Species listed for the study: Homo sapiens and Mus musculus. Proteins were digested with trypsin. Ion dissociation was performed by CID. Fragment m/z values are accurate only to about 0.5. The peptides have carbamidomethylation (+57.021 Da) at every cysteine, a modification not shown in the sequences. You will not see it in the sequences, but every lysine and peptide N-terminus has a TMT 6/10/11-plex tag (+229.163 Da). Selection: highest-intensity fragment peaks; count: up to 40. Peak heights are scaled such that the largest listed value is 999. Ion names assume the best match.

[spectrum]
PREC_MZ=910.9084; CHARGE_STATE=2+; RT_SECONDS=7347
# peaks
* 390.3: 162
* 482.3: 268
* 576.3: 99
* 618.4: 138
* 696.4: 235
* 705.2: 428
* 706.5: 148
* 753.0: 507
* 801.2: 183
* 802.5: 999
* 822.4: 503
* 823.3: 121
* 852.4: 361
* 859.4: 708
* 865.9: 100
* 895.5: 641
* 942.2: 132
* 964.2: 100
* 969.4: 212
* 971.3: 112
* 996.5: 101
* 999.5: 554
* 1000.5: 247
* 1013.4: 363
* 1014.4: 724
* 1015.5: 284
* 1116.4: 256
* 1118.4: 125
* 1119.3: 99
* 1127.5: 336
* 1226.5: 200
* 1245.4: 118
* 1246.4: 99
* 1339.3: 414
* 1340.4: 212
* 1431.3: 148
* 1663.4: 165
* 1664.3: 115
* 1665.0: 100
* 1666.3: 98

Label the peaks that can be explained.
y3+ +CFR 482.3, y7+ 822.4, y8+ +F 969.4, y9+ +F 1116.4, y10+ +E 1245.4, y11+ +W 1431.3, b1+ +C 390.3, b2+ +W 576.3, b3+ +E 705.2, b4+ +F 852.4, b5+ +F 999.5, b9+ 1339.3, a5+ 971.3, y7+ iso1 823.3, b5+ iso1 1000.5, y10+ iso1 1246.4, b9+ iso1 1340.4

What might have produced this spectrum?
1. CWEFFPAGDCFR 0.99

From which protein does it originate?
Ryanodine receptor 2 (RYR2, Q92736, Homo sapiens), residues 4948 to 4959 (not unique: other genes encoding it, 1).